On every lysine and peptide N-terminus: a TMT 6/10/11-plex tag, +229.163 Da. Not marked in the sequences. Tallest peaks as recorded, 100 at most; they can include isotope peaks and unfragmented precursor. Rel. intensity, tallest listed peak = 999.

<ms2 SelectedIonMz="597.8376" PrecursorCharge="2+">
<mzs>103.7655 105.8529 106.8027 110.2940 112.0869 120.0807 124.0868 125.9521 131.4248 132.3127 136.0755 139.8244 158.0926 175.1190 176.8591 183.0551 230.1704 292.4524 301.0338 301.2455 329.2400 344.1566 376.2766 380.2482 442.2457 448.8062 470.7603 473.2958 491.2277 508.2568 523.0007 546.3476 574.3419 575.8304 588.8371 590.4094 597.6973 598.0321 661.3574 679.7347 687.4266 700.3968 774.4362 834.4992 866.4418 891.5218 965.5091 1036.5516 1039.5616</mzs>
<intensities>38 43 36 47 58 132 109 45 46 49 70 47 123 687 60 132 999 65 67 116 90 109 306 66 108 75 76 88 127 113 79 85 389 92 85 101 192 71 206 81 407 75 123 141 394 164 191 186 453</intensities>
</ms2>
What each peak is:
175.1190,y1 +R
508.2568,y4 +FGE
866.4418,y8
329.2400,b1 +V
473.2958,b3 +GS
574.3419,b4 +T
687.4266,b5 +I
834.4992,b6 +F
891.5218,b7 +G
158.0926,y1-NH3
344.1566,y3-NH3
491.2277,y4-NH3
301.2455,a1
546.3476,a4
588.8371,p-H2O^2
112.0869,Imm-R-NH3
120.0807,Imm-F
230.1704,tag ion
Leading candidate: VGSTIFGER
Estimated probability: 0.99
PTMs: only the fixed ones; Monoisotopic mass: 1193.6607 Da; Error: -0.1 ppm; Cleavages seen: 7 of 8; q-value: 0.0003; Precursor neutral mass: 1193.661 Da; Order not fixed by the main ion series: G2-S3

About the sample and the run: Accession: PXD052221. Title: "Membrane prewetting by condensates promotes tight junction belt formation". Species of origin: Canis lupus familiaris. Sample details: strain: MDCK-II. Protease: trypsin. Instrument | Orbitrap Fusion Lumos.